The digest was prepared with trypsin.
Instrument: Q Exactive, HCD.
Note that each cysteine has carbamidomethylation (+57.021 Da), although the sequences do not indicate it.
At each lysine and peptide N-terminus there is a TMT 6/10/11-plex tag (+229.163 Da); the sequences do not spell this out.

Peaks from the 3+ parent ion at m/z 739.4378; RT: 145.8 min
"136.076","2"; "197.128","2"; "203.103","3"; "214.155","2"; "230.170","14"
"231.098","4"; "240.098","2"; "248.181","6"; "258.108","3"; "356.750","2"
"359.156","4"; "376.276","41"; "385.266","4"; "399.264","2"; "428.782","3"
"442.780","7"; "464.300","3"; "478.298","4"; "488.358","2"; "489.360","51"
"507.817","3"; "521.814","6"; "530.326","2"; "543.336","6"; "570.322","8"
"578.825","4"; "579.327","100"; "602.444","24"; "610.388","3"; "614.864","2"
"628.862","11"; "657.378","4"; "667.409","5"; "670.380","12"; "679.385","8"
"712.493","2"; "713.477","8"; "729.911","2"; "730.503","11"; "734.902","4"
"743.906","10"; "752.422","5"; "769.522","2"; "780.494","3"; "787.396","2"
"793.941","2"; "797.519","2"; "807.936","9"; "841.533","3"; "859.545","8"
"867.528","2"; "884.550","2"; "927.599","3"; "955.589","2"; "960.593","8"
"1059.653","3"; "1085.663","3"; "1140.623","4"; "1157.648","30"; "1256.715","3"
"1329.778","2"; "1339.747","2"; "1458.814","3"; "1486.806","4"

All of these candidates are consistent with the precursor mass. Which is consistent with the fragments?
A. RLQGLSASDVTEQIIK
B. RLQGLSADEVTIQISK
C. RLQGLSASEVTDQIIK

Best fit: A

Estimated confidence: high, 99%
Peak identities: 203.103 int(TE-CO) | 230.170 whole tag | 231.098 int(TE) | 240.098 int(EQ-H2O) | 258.108 int(EQ) | 359.156 int(TEQ) | 376.276 y1 | 399.264 b5++ | 442.780 b6++ | 478.298 b7++ | 489.360 y2 | 521.814 b8++ | 570.322 b9-H2O++ | 579.327 b9++ | 602.444 y3 | 610.388 b3-NH3 | 628.862 b10++ | 667.409 b4-NH3 | 670.380 b11-H2O++ | 679.385 b11++ | 712.493 y4-H2O | 713.477 y4-NH3 | 730.503 y4 | 734.902 b12-H2O++ | 743.906 b12++ | 769.522 a5 | 780.494 b5-NH3 | 797.519 b5 | 807.936 b13++ | 841.533 y5-H2O | 859.545 y5 | 867.528 b6-NH3 | 884.550 b6 | 927.599 a7 | 955.589 b7 | 960.593 y6 | 1059.653 y7 | 1140.623 b9-NH3 | 1157.648 b9 | 1256.715 b10 | 1339.747 b11-H2O | 1458.814 a12 | 1486.806 b12